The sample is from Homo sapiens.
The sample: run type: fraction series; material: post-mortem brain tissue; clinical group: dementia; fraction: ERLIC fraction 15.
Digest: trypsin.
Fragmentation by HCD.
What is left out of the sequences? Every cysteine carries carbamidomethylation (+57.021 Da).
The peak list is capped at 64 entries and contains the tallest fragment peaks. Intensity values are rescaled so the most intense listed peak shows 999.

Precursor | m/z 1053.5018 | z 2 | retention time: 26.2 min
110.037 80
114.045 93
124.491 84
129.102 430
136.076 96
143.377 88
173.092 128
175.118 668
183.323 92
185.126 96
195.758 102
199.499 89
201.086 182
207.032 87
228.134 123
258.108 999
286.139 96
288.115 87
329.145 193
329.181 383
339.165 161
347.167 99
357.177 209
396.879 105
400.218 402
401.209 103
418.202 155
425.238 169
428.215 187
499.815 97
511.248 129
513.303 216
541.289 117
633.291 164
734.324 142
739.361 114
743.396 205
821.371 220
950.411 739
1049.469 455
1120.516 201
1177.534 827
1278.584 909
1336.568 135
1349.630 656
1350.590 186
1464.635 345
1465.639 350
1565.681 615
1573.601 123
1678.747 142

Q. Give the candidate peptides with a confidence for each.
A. AEGVALTN[Deamidated]ATGAVESTSQAGDR, probability 0.99

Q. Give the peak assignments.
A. 173.092 is a2, 175.118 is y1, 185.126 is internal AL, 201.086 is b2, 228.134 is internal GVA, 258.108 is b3, 286.139 is internal EGV, 288.115 is internal TN[Deamidated]A, 329.181 is a4, 339.165 is b4-H2O, 347.167 is y3, 357.177 is b4, 400.218 is a5, 418.202 is y4, 428.215 is b5, 513.303 is a6, 541.289 is b6, 633.291 is y6, 734.324 is y7, 739.361 is b8-H2O, 821.371 is y8, 950.411 is y9, 1049.469 is y10, 1120.516 is y11, 1177.534 is y12, 1278.584 is y13, 1349.630 is y14, 1464.635 is y15, 1465.639 is y15 iso1, 1565.681 is y16, 1678.747 is y17

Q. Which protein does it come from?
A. Protein kinase C and casein kinase substrate in neurons protein 1 (PACSIN1, Q9BY11), residues 323 to 344.

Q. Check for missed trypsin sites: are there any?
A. No missed sites.

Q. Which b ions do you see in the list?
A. b2, b3, b4, b5 and b6.